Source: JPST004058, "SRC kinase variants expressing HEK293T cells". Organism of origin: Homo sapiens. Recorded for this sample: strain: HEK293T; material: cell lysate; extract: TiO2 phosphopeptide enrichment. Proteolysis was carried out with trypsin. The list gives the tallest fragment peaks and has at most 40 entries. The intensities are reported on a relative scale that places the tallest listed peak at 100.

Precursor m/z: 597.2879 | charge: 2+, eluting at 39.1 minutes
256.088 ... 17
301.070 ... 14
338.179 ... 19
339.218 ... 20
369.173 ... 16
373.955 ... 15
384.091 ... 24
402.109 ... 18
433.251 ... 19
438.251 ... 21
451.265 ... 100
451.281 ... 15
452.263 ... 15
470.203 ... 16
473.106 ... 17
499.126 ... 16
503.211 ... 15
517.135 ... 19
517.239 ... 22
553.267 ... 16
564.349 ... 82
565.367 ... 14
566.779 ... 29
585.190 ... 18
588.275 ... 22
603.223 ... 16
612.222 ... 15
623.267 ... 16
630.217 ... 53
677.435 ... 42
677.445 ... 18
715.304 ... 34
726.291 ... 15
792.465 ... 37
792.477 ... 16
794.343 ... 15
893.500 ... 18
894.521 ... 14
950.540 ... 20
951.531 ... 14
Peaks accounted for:
338.18,y2
339.22,y5^2
384.09,b3-H2O
402.11,b3
438.25,y7-H2O^2
451.27,y3
499.13,b4-H2O
517.14,b4
564.35,y4
588.28,parent-H2O^2
630.22,b5
677.44,y5
792.47,y6
893.50,y7
950.54,y8
Putative peptide: Y[Phospho]GTDLLLYR
Probability correct: 99%
PTMs: phosphorylation on Y1
Elemental formula: C52H81N12O18P
Monoisotopic mass: 1192.5529 Da
Precursor mass error: +7.0 ppm
Matched intensity: 54%
Backbone bonds with an ion: 7 of 8
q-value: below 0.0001
Protein match: tRNA-splicing endonuclease subunit Sen2 (TSEN2, Q8NCE0)
Protein positions: 362-370
Measured neutral mass: 1192.561 Da
Order not fixed by the main ion series: Y8-R9